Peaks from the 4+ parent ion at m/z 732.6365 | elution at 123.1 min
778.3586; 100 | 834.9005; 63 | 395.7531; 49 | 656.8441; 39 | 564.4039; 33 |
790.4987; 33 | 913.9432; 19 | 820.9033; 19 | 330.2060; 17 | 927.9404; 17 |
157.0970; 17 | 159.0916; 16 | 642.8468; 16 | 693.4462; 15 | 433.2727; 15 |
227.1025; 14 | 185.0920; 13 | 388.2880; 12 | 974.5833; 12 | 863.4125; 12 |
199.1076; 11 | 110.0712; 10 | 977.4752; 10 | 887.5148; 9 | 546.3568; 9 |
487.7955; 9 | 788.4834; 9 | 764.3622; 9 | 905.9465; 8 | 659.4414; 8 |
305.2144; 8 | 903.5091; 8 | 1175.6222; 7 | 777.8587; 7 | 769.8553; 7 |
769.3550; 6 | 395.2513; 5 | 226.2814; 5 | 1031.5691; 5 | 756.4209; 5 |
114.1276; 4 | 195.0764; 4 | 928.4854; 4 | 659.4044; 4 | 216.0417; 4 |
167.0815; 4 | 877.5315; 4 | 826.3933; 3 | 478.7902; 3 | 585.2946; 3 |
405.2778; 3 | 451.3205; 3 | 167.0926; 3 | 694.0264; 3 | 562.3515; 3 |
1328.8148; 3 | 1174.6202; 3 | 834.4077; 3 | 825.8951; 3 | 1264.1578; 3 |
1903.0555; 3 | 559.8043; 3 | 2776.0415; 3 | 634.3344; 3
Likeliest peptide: [+304.2071]-QIIEDQSGHY[+79.9663]IWVPSPEK[+304.2071]L (secure)
Theoretical neutral mass: 2926.5127 Da; Mass error: +1.4 ppm; Bonds covered: 16 of 18; From protein: Disks large homolog 3 (DLG3, Q92796); Residues: 799-817
Peak assignments: 778.36 b10++, 834.90 b11++, 395.75 y4++, 656.84 b9++, 564.40 y2, 790.50 y4, 927.94 b12++, 157.10 internal-PS-CO, 159.09 W immonium, 693.45 y3, 433.27 b1, 227.10 internal-PE, 185.09 internal-PS, 974.58 y6, 199.11 internal-PE-CO, 110.07 H immonium, 977.48 b13++, 546.36 b2, 487.80 y6++, 788.48 b4, 659.44 b3, 305.21 cleaved tag, 903.51 b5, 1175.62 b8, 769.86 b10-H2O++ M+1, 769.36 b10-H2O++, 1031.57 b6, 659.40 internal-PEK[+304.2071], 216.04 Y(ph) immonium, 167.08 internal-PS-H2O, 877.53 y5, 826.39 b11-NH3++, 478.79 y6-H2O++, 405.28 a1, 562.35 internal-EK[+304.2071], 825.90 b11-H2O++

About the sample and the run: The specimen is from Homo sapiens. Sample details: material: cultured cancer cells; medium: RPMI-1640 with 10% FBS; extract: phosphotyrosine peptide immunoprecipitation then Fe-NTA enrichment. Peptides were generated by digestion with trypsin. The spectra come from Orbitrap Exploris 480, and fragmentation was by HCD.